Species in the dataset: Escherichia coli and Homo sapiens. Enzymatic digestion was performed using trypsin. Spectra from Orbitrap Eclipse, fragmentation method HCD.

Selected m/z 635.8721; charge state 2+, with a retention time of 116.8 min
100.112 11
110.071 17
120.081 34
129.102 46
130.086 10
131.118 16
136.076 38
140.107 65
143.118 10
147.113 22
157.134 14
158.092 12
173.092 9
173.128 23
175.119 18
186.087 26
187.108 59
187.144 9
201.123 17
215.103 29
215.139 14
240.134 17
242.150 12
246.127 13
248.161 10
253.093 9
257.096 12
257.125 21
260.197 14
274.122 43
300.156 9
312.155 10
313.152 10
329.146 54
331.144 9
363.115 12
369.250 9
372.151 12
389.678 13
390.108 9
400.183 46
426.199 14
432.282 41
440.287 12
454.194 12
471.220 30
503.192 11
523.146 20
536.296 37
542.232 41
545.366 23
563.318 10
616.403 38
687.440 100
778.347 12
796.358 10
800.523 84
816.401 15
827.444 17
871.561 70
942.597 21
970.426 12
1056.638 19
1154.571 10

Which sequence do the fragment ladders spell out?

Precursor m/z 635.8721 at 2+ works out to 1269.730 Da neutral mass.

We read the y series from the C-terminus, starting from water plus a proton (19.018):
y1 147.113: +128.095 = K
y2 248.161: +101.048 = T
y? 432.282: +184.121 = possibly A + L/I
y? 545.366: +113.084 = L/I
y? 616.403: +71.037 = A
y? 687.440: +71.037 = A
y? 800.523: +113.083 = L/I
y? 871.561: +71.038 = A
y? 942.597: +71.036 = A
y? 1056.638: +114.041 = N
From: last y ion; to: whole peptide (MH+); difference: 214.10 = possibly D + V

b ladder, starting at 1.007 for a proton, read from the N-terminus:
b2 215.103: +214.096 = possibly D + V
b3 329.146: +114.043 = N
b4 400.183: +71.037 = A
b5 471.220: +71.037 = A

Putting the steps together: <gap 214.096>NAALAAL<gap 184.121>TK. This is not a full sequence. L is written for L/I.

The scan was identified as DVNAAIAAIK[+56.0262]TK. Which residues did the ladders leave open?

214.096 = DV (calculated 214.095)
184.121 = K[+56.0262] (calculated 184.121)
Peptide mass: 1269.729 Da (calculated).

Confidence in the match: fairly high
Annotated peaks: y(1)-H2O = 129.102 | y(1)-NH3 = 130.086 | y(1) = 147.113 | NA-CO internal = 158.092 | NA internal = 186.087 | a(2) = 187.108 | b(2) = 215.103 | y(2) = 248.161 | NAA internal = 257.125 | b(3) = 329.146 | AIK[+56.0262] internal = 369.250 | b(4) = 400.183 | y(3) = 432.282 | AAIK[+56.0262] internal = 440.287 | b(5)-NH3 = 454.194 | b(5) = 471.220 | y(4) = 545.366 | y(5) = 616.403 | y(6) = 687.440 | y(7) = 800.523 | y(8) = 871.561 | y(9) = 942.597 | y(10) = 1056.638